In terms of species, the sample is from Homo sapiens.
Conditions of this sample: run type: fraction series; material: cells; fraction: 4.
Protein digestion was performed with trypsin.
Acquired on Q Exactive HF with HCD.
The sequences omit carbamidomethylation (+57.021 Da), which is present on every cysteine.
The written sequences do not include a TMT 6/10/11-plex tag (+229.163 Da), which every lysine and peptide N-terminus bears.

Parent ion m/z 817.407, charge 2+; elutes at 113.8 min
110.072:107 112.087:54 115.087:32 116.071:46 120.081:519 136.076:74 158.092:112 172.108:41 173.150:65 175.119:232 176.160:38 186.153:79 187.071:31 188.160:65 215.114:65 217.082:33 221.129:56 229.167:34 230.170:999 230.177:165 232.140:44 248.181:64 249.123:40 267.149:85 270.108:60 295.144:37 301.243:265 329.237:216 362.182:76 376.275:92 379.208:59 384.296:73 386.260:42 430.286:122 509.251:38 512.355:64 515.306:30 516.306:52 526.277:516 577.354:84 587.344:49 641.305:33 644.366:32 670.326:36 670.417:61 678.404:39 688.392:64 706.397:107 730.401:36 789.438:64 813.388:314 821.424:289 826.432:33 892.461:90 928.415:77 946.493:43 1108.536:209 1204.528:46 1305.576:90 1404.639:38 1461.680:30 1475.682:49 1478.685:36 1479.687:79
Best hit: VTFEDATDFFGR
Posterior probability: 99%
Mods: only the fixed ones; Molecular formula: C72[13C]4H109N16[15N]O23; Monoisotopic mass: 1632.7987 Da; Matched intensity: 74%; Backbone bonds with an ion: 11 of 11; Protein match: Nuclear receptor 2C2-associated protein (NR2C2AP, Q86WQ0); Position in protein: 115-126; Neutral mass: 1632.799 Da; Order taken from the database: none
Explained peaks: tag ion 230.170 | imm F 120.081 | y4 526.277 | y7 813.388 | b5 821.424 | a1 301.243 | y1 175.119 | b1 329.237 | b8 1108.536 | b2 430.286 | y1-17 158.092 | b4 706.397 | b6 892.461 | y11 1305.576 | internal FF-28 267.149 | b3 577.354 | y8 928.415 | y3-17 362.182 | y2-17 215.114 | b4-18 688.392 | y3 379.208 | internal TF-28 221.129 | imm R-17 112.087 | y10 1204.528 | y2 232.140 | internal TF 249.123 | a4 678.404 | y4-17 509.251 | internal FF 295.144 | y5 641.305 | internal TD 217.082 | internal DA 187.071